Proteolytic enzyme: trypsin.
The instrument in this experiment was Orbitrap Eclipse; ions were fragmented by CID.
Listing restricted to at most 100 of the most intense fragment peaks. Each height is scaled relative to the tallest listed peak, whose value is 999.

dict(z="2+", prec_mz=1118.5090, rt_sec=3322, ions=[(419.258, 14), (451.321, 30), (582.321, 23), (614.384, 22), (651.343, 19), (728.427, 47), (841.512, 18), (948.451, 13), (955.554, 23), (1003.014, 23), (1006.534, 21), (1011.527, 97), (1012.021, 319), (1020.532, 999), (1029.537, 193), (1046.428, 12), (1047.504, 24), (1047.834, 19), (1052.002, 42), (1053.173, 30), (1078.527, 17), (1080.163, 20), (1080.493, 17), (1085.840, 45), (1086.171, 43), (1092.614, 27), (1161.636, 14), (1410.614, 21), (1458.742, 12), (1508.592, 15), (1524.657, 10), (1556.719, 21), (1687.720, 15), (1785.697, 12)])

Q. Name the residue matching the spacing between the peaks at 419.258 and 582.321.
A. The gap amounts to 163.063; the matching residue is tyrosine (Y) at residue mass 163.063.

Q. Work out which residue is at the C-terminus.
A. Lysine, i.e. K.

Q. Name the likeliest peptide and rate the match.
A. (+304.21)-NYS(+79.97)NNS(+79.97)HNINYK(+304.21), probability 99%

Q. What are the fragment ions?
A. 419.258 (b1), 451.321 (y1), 582.321 (b2), 614.384 (y2), 651.343 (b3-98), 728.427 (y3), 841.512 (y4), 955.554 (y5), 1046.428 (b6-98), 1092.614 (y6), 1161.636 (y7-98), 1410.614 (b9-98), 1508.592 (b9), 1524.657 (b10-98), 1556.719 (y10-98), 1687.720 (b11-98), 1785.697 (b11)

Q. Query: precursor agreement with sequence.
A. Theoretical m/z 1118.5077; mass error +1.2 ppm.

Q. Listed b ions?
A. b1, b2, b9 and b11.

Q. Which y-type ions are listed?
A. y1, y2, y3, y4, y5 and y6.